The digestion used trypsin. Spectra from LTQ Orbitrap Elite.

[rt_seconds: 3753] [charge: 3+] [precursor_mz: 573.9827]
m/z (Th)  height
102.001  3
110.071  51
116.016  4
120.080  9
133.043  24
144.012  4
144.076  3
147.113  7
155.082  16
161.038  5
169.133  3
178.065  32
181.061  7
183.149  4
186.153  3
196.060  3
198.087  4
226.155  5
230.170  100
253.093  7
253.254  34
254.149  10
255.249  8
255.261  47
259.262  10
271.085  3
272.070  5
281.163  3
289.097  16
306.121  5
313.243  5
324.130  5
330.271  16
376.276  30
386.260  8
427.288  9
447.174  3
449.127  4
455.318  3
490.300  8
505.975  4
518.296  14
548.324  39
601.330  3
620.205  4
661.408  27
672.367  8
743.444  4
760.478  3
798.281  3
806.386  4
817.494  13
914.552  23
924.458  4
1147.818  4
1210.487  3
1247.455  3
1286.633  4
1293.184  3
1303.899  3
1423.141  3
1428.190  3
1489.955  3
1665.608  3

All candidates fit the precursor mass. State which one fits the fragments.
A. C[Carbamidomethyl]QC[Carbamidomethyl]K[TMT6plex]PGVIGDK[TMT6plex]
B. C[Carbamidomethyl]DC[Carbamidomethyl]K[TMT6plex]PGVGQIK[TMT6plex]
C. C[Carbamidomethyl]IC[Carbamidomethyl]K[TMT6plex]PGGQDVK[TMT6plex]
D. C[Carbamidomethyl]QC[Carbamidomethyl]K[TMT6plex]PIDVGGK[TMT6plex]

Final answer: A, C[Carbamidomethyl]QC[Carbamidomethyl]K[TMT6plex]PGVIGDK[TMT6plex]. Tally of matched b and y ions: 9 for A, 1 for B, 1 for C and 6 for D.

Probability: 99%
Peaks accounted for: a1+ at 133.043; tag ion at 230.170; int. PGV at 254.149; b2-H2O+ at 271.085; b2-NH3+ at 272.070; b2+ at 289.097; y1+ at 376.276; b3+ at 449.127; y3+ at 548.324; y4+ at 661.408; int. C[Carbamidomethyl]K[TMT6plex]PG at 672.367; y5-NH3+ at 743.444; y5+ at 760.478; b4+ at 806.386; y6+ at 817.494; y7+ at 914.552